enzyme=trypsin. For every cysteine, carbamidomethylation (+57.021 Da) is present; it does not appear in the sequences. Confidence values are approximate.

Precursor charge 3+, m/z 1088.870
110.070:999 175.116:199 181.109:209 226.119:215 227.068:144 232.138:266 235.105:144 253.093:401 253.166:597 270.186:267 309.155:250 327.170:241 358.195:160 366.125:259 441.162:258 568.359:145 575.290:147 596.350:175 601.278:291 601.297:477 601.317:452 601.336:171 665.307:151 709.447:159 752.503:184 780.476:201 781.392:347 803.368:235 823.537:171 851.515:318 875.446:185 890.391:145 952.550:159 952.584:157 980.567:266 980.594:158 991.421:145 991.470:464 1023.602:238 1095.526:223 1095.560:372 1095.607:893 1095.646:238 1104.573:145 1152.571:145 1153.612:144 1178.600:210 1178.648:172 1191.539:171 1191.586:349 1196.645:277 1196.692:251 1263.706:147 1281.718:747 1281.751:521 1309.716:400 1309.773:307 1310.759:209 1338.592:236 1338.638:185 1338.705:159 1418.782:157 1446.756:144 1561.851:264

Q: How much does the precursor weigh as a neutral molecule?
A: The m/z less the proton mass (1.00728), all multiplied by 3, is 3263.588 Da.

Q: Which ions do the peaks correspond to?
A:
y1 +R 175.12
y2 +G 232.14
y6 665.31
b2 +IR 270.19
b5 +PQT 596.35
b6 +I 709.45
b7 +A 780.48
b8 +A 851.52
b9 +E 980.57
b10 +D 1095.56
b11 +T 1196.65
b12 +L 1309.72
b13 +H 1446.76
b14 +D 1561.85
b14++ 781.39
b16++ +MG 875.45
y6-CH4SO 601.32
y8-CH4SO 803.37
y9-CH4SO 890.39
y13-CH4SO 1338.64
b2-NH3 253.17
b11-H2O 1178.60
a5 568.36
a9 952.55
a12 1281.72
a13 1418.78
internal PQT-H2O 309.16
internal PQT 327.17
internal HDMG 441.16
immonium H 110.07

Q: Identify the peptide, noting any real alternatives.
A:
- IRPQTIAAEDTLHDMGIFSITSSDSQAM(+15.99)GR (good)

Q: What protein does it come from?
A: Urease subunit beta (ureB, P69996, Helicobacter pylori), residues 339 to 368.